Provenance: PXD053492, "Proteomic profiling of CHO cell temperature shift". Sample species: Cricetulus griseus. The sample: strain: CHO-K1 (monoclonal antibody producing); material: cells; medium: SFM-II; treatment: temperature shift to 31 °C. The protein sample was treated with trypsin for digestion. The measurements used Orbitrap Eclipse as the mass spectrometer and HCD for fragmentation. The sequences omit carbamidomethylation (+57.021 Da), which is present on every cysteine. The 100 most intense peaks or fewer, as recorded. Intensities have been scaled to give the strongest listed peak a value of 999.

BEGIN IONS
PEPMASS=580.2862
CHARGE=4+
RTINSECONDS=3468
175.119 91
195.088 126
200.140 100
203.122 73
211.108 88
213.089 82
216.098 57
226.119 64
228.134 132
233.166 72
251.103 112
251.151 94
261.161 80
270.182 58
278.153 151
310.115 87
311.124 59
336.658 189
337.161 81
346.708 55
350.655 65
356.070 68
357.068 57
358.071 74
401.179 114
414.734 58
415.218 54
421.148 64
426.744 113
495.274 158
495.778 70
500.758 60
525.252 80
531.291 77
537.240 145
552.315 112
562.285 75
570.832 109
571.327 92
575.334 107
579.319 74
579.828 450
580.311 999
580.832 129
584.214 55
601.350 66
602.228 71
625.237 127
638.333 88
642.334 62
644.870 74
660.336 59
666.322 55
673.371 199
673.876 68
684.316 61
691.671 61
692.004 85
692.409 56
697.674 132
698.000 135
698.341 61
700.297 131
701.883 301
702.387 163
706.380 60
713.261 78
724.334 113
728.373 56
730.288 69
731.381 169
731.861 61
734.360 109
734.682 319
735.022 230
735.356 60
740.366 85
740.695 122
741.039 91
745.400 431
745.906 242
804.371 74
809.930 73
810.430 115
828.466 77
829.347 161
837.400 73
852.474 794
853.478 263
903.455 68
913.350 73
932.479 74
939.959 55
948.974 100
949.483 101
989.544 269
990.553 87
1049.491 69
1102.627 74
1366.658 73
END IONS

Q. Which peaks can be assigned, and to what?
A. 195.088: int(GH), 200.140: a2, 211.108: b2-NH3, 228.134: b2, 251.151: int(IH), 278.153: y2, 310.115: int(GHD), 350.655: b6^2, 415.218: y3, 426.744: y7^2, 495.274: y8^2, 495.778: y8^2 isotope, 537.240: b5, 575.334: int(PLNLH), 601.350: y10^2, 642.334: y5, 644.870: y11^2, 673.371: y12^2, 673.876: y12^2 isotope, 697.674: y19^3, 700.297: b6, 701.883: y13^2, 702.387: y13^2 isotope, 740.366: y20^3, 740.695: y20^3 isotope, 745.400: y14^2, 745.906: y14^2 isotope, 809.930: y15^2, 810.430: y15^2 isotope, 829.347: b7, 852.474: y7, 853.478: y7 isotope, 939.959: y17-H2O^2, 948.974: y17^2, 949.483: y17^2 isotope, 989.544: y8, 990.553: y8 isotope, 1102.627: y9

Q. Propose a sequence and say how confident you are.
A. VQGHDYESGGSVIHPLNLHMK
Certainty: 0.99

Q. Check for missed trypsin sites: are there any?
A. The peptide contains none.